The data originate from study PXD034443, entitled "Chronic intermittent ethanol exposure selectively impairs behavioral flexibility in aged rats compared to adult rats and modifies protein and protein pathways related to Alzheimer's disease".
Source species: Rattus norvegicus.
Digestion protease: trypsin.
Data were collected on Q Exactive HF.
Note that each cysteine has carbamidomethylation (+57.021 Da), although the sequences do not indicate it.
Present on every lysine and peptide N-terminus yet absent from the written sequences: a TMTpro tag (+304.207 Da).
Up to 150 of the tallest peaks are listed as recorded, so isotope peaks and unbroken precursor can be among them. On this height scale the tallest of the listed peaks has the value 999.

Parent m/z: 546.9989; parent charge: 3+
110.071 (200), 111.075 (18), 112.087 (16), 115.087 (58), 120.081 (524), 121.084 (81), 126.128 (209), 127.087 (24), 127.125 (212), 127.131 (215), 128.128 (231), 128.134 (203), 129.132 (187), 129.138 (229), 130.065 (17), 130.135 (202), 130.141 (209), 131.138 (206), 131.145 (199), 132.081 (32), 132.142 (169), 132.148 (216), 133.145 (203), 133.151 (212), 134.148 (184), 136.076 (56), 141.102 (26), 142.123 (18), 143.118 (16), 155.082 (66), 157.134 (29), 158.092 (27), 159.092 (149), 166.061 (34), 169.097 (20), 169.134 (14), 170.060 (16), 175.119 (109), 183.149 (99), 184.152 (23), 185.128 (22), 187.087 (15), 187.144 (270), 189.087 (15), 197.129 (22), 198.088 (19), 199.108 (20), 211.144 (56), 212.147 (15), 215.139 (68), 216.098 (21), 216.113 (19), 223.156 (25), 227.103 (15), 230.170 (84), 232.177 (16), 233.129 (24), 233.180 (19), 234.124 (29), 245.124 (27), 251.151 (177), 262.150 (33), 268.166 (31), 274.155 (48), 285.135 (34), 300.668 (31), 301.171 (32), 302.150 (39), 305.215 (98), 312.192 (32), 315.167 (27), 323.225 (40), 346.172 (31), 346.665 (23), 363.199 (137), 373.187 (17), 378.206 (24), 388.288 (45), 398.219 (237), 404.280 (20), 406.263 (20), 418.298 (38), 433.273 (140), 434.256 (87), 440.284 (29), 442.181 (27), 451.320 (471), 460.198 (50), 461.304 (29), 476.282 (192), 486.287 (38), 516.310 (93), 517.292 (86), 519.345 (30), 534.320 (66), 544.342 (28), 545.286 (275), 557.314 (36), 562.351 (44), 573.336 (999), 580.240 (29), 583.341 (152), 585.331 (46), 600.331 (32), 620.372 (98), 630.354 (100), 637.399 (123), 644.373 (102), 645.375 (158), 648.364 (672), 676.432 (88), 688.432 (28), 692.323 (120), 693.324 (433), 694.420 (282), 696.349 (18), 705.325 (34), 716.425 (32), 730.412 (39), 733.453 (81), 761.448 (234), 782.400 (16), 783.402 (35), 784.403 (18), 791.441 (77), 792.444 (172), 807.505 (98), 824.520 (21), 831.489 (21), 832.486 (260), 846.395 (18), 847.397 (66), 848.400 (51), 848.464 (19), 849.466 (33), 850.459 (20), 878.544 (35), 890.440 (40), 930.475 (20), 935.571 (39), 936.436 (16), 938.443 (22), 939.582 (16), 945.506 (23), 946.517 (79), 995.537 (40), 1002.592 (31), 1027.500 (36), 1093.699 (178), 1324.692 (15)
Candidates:
- QTNIALGWK (confidence 99%)
PTMs: only the fixed ones
Molecular formula: C63[13C]14H125N15[15N]4O19
Mass error: -0.1 ppm
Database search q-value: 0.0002
Taxon: Rattus norvegicus
Residues whose order the peaks leave open: none
Marked peaks: reporter ion = 126.128, reporter ion = 127.125, reporter ion = 127.131, reporter ion = 128.128, reporter ion = 128.134, reporter ion = 129.132, reporter ion = 129.138, reporter ion = 130.135, reporter ion = 130.141, reporter ion = 131.138, reporter ion = 131.145, reporter ion = 132.142, reporter ion = 132.148, reporter ion = 133.145, reporter ion = 133.151, reporter ion = 134.148, W immonium = 159.092, intact tag = 305.215, b1 = 433.273, y1 = 451.320, b2-H2O = 516.310, b2-NH3 = 517.292, b2 = 534.320, a3 = 620.372, b3-H2O = 630.354, y2 = 637.399, b3 = 648.364, y3 = 694.420, a4 = 733.453, b4 = 761.448, y4 = 807.505, b5 = 832.486, y5 = 878.544, b7 = 1002.592